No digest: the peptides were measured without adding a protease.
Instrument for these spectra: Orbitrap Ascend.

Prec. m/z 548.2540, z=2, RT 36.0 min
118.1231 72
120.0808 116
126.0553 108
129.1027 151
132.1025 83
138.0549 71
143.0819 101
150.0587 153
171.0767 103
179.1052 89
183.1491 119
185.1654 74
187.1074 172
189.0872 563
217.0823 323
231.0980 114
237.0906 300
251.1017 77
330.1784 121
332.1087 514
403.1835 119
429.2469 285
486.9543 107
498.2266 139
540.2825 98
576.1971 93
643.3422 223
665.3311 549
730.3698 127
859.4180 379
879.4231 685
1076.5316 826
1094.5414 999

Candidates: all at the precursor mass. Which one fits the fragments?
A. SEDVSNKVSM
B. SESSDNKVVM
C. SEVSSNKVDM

Answer: A

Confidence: confident
Marked peaks:
y8: 879.4231
a2: 189.0872
y6: 665.3311
b3: 332.1087
b8: 859.4180
b2: 217.0823
y2: 237.0906
int. VSNK: 429.2469
int. VS: 187.1074
y1: 150.0587
int. SNK: 330.1784